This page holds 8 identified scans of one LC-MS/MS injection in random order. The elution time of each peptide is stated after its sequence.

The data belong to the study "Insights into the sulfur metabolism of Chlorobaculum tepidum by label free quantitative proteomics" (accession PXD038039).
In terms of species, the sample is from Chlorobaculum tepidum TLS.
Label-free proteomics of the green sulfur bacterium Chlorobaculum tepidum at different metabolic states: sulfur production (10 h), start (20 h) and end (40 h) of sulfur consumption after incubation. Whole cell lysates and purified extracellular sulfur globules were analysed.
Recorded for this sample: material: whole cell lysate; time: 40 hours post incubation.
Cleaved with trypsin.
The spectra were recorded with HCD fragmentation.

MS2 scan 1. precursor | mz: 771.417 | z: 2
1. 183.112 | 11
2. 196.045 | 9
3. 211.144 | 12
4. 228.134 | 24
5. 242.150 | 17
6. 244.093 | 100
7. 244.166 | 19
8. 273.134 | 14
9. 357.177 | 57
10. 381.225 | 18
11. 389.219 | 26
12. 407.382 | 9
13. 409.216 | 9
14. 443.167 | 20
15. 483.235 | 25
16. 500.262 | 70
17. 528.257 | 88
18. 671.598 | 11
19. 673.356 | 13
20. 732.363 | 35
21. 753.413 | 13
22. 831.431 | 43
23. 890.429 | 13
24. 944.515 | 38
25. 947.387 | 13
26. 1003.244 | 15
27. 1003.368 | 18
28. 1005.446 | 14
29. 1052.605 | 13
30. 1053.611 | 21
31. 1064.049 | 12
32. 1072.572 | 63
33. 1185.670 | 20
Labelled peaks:
  242.15 int. QL
  244.09 b2
  357.18 b3
  732.36 y6
  831.43 y7
  944.52 y8
  1072.57 y9
Possible identities:
#1 DQLIQLVEATQQR: almost certain
Recorded at 131.1 min

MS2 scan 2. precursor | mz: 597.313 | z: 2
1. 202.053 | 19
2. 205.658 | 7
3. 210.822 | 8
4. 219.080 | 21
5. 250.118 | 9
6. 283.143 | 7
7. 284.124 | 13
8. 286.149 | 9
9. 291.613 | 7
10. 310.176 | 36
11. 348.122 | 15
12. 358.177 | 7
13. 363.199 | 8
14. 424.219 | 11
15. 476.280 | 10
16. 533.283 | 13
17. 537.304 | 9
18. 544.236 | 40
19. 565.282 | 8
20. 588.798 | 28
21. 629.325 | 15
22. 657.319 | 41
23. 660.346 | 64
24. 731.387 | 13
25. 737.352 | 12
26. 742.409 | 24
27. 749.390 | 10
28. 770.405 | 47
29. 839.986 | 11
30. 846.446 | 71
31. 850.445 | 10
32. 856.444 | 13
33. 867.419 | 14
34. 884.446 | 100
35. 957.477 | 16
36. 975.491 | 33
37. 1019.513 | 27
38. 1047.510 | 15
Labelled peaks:
  286.15 b2
  310.18 y2
  424.22 y3
  537.30 y4
  544.24 b4
  588.80 parent-NH3^2
  629.33 a5
  657.32 b5
  742.41 a6
  770.41 b6
  867.42 b7-NH3
  884.45 b7
  1019.51 y8-H2O
  1047.51 b8
Possible identities:
#1 REEELLNYK: almost certain
Recorded at 70.1 min

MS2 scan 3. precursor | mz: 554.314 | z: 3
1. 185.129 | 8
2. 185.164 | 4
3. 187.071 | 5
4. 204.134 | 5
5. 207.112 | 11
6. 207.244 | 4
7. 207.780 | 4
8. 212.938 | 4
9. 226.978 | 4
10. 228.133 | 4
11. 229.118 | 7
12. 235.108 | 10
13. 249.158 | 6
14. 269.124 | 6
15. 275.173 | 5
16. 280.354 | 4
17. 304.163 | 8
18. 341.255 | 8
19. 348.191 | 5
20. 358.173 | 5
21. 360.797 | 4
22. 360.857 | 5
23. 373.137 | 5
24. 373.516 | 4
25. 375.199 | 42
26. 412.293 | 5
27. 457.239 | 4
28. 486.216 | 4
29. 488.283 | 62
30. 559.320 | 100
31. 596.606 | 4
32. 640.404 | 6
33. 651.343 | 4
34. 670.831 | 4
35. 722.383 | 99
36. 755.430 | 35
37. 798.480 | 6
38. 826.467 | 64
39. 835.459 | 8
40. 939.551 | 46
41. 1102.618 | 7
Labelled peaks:
  185.13 int. AL
  187.07 int. DA
  207.11 int. YA-CO
  229.12 int. LD
  235.11 int. YA
  304.16 y2
  341.26 b3
  348.19 int. ALY
  358.17 y3-NH3
  373.14 int. DADA
  375.20 y3
  488.28 y4
  559.32 y5
  640.40 b6
  722.38 y6
  755.43 b7
  826.47 b8
  939.55 b9
  1102.62 b10
Possible identities:
#1 KLVLDADALYAIAER: almost certain
Recorded at 155.0 min

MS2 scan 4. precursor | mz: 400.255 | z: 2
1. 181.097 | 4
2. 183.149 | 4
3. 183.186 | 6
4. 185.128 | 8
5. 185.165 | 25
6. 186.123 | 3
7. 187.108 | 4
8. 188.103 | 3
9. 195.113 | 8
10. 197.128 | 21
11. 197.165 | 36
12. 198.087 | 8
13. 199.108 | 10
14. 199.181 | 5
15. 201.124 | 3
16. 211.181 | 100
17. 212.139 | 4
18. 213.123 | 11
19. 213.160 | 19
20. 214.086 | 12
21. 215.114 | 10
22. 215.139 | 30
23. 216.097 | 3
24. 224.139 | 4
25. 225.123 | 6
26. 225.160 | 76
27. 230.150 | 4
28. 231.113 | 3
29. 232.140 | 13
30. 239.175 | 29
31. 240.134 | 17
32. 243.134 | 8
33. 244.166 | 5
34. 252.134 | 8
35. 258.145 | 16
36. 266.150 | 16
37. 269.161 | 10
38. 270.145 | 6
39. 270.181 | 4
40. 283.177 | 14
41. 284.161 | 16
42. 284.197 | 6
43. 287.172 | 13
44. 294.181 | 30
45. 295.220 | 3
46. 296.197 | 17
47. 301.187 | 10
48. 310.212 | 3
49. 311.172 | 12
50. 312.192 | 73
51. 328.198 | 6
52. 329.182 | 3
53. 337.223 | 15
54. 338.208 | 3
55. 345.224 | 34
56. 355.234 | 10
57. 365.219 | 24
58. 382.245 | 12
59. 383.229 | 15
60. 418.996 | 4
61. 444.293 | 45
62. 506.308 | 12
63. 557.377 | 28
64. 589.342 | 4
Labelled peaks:
  215.11 y2-NH3
  215.14 a2
  225.12 b2-H2O
  232.14 y2
  243.13 b2
  328.20 y3-NH3
  338.21 b3-H2O
  345.22 y3
  444.29 y4
  557.38 y5
Possible identities:
#1 ELIVLGR: almost certain
Recorded at 100.1 min

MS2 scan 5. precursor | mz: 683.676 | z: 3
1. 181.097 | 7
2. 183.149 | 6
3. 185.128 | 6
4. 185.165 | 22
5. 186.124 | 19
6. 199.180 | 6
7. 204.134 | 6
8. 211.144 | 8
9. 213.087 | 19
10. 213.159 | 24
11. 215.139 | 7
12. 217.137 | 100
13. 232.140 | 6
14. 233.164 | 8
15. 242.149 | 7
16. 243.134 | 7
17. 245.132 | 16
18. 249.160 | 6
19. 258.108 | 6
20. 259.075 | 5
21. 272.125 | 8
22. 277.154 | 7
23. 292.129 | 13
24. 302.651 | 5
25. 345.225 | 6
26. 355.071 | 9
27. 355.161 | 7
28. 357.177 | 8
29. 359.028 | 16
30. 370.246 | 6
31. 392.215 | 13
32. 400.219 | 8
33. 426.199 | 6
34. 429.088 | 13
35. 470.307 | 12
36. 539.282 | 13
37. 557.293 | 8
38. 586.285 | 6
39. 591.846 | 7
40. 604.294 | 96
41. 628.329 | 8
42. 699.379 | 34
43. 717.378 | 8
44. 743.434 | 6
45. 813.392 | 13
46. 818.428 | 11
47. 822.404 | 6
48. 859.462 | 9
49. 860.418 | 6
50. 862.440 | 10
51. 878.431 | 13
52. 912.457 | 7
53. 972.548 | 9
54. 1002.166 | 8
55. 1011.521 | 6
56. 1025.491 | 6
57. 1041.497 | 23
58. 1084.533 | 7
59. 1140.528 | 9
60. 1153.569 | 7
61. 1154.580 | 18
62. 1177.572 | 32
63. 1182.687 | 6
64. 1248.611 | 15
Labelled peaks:
  183.15 int. LP-CO
  185.13 int. IA
  186.12 y2-H2O
  204.13 y2
  211.14 int. LP
  213.09 int. PD
  215.14 int. TL
  217.14 a2
  243.13 int. IE
  245.13 b2
  302.65 y6^2
  370.25 int. GKIA
  392.22 y4
  586.29 y6-H2O
  604.29 y6
  717.38 y7
  818.43 y8
  1084.53 b10
  1177.57 y11
  1248.61 y12
Possible identities:
#1 MIEEGKIAPDFTLPDSTGK: almost certain
Recorded at 122.6 min

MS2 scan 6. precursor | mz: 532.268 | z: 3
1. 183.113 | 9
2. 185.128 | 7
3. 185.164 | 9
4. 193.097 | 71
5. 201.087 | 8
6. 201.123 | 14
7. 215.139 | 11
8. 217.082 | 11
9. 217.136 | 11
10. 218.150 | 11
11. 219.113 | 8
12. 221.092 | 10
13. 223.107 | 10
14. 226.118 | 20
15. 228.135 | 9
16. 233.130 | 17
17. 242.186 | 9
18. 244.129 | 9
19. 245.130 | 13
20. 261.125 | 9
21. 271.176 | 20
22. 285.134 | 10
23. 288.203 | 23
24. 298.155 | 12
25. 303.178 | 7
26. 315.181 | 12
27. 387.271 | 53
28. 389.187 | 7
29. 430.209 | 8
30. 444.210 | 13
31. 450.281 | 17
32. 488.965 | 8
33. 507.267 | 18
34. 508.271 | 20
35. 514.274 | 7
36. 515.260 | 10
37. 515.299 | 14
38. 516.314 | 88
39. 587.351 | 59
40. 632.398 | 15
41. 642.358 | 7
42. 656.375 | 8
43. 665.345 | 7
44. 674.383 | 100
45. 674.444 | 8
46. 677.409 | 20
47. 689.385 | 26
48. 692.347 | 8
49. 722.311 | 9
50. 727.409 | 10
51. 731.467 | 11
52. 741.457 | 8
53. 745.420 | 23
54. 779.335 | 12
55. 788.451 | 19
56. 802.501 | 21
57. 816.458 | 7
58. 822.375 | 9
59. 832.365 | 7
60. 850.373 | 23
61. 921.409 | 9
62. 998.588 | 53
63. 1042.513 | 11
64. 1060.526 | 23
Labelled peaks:
  193.10 a2
  201.09 int. EA
  221.09 b2
  244.13 int. KD
  271.18 y2-NH3
  288.20 y2
  315.18 int. WK
  387.27 y3
  430.21 int. WKD
  444.21 int. KDEA
  516.31 y4
  587.35 y5
  656.38 y6-H2O
  674.38 y6
  727.41 y7-H2O
  745.42 y7
  779.34 b6
  816.46 y8
  822.38 a7
  832.37 b7-H2O
  850.37 b7
  921.41 b8
  1042.51 y10-H2O
  1060.53 y10
Possible identities:
#1 GYWKDEAASAEVLR: almost certain
Recorded at 101.5 min

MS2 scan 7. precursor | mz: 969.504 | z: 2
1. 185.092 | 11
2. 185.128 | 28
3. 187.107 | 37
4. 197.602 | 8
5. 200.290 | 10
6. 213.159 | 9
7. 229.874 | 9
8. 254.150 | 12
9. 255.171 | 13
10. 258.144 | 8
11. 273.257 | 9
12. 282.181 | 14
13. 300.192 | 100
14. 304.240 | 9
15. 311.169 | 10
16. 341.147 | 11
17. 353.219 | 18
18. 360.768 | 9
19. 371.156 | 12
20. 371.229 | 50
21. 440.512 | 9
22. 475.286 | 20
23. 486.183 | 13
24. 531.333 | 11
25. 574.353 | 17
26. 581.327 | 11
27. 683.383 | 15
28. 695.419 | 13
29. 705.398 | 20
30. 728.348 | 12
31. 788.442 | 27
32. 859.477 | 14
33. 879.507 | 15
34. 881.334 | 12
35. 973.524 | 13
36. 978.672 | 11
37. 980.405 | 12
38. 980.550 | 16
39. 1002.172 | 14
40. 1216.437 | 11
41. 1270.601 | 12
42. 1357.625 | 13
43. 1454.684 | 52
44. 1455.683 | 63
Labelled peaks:
  185.09 int. PS
  185.13 int. LA
  187.11 b2
  213.16 int. VL
  258.14 int. GSL
  282.18 b3-H2O
  300.19 b3
  353.22 b4-H2O
  371.16 int. PSGE
  371.23 b4
  475.29 y5
  486.18 int. PSGED
  574.35 y6
  705.40 y7
  1270.60 y12
  1357.63 y13
  1454.68 y14
  1455.68 y14 isotope
Possible identities:
#1 SVLALPSGEDTYMVAGSLK: highly likely
Likely co-fragmented peptide: KLAGNQAPVTPDQAESVVQNAPQLFAGR, charge 3, m/z 969.51; its peaks: b7 683.38, y7 788.44, y8 859.48, b9 879.51, y9 973.52, b10 980.55
Recorded at 142.2 min

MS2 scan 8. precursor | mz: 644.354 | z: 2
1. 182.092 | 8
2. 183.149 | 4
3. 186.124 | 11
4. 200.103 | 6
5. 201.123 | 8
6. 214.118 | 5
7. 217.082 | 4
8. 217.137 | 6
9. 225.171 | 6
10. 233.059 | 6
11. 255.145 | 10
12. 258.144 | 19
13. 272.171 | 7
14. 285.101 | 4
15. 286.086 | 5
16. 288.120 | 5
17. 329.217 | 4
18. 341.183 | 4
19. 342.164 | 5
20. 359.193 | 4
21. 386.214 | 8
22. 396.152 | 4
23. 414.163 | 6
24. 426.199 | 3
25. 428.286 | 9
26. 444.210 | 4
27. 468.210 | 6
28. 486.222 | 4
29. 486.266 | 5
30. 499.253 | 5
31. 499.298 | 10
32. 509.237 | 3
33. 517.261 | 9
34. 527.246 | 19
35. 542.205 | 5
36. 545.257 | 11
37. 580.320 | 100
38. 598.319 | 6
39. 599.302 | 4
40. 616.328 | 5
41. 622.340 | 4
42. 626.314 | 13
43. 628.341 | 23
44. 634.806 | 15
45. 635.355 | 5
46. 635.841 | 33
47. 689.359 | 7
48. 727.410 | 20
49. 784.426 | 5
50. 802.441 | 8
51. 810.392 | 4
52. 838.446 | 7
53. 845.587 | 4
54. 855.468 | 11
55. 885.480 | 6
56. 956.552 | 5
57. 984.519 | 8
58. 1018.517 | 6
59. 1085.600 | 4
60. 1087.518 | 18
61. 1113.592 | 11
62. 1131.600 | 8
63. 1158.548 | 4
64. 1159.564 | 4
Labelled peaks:
  486.27 b4
  635.36 parent-H2O^2
  635.84 parent-NH3^2
  689.36 y7
  727.41 b7
  784.43 b8
  802.44 y8
  885.48 b9
  1018.52 y10
  1085.60 a11
  1113.59 b11
  1131.60 y11
Possible identities:
#1 RLSEIGAGTVER: almost certain
Recorded at 70.1 min